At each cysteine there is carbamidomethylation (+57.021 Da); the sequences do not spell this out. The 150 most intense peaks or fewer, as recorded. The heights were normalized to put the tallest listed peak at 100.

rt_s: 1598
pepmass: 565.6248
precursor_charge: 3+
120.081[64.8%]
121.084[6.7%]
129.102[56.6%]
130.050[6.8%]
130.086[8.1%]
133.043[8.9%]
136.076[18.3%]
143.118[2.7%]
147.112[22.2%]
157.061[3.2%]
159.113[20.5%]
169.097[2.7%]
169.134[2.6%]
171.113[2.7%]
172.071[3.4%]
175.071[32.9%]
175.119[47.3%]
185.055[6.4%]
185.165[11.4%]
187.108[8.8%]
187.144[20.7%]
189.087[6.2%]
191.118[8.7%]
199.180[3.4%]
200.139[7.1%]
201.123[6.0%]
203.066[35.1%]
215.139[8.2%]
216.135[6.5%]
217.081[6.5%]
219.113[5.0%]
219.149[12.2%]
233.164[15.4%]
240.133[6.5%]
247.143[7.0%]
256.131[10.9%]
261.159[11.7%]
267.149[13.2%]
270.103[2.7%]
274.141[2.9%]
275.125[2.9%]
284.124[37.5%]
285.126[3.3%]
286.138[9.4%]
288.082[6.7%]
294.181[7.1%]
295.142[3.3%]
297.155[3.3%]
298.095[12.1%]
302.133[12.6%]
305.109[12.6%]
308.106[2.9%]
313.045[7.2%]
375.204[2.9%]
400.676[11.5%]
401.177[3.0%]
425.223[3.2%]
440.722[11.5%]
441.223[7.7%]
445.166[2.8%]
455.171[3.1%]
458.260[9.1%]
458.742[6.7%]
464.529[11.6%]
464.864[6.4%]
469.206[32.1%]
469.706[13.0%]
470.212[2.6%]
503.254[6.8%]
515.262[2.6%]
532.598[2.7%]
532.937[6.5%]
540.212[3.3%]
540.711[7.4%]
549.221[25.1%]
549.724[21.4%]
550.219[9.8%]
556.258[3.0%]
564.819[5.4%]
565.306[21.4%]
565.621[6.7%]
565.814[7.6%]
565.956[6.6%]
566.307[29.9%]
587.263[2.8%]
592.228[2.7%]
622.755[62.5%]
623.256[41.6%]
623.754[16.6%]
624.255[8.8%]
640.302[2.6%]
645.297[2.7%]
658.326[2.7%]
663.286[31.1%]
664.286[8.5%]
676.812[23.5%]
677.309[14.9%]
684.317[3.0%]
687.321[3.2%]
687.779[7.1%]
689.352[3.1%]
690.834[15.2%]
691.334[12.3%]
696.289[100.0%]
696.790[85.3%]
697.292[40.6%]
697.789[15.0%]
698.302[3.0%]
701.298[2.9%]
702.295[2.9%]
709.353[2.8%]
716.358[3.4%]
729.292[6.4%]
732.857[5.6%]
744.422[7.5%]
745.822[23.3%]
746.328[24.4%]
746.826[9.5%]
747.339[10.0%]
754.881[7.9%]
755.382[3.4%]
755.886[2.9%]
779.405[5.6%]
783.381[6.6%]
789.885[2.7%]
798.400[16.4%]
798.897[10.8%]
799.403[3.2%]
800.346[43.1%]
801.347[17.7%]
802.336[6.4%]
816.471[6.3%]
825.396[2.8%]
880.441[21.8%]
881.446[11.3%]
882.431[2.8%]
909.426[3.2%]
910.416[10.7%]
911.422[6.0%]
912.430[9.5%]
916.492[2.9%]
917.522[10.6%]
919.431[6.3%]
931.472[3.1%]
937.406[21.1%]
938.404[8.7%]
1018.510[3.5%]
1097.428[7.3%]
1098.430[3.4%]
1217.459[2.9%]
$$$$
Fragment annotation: 120.081 -> Imm-F | 121.084 -> Imm-F M+1 | 129.102 -> y1-H2O | 130.086 -> y1-NH3 | 147.112 -> y1 | 159.113 -> a2 | 169.097 -> b2-H2O | 187.108 -> b2 | 294.181 -> y2 | 425.223 -> y3 | 440.722 -> y7(2+) | 441.223 -> y7(2+) M+1 | 532.598 -> y13(3+) | 556.258 -> y4 | 565.621 -> prec(3+) | 565.956 -> prec(3+) M+1 | 684.317 -> y5 | 687.321 -> b6 | 690.834 -> y11(2+) | 691.334 -> y11(2+) M+1 | 754.881 -> y12(2+) | 755.382 -> y12(2+) M+1 | 755.886 -> y12(2+) M+2 | 783.381 -> y6 | 789.885 -> y13-NH3(2+) | 798.400 -> y13(2+) | 798.897 -> y13(2+) M+1 | 799.403 -> y13(2+) M+2 | 880.441 -> y7 | 881.446 -> y7 M+1
Match: VSKNEEKPVQMMFK
P(correct): 99%
Modified residues: none | Error: -0.3 ppm | Explained intensity: 20% | Bonds covered: 11 of 13 | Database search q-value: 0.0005 | From protein: Serpin B6 (SERPINB6, P35237) | Neutral mass: 1693.853 Da | Order not shown by the fragments: N4-E6

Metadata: Cleavage enzyme: trypsin.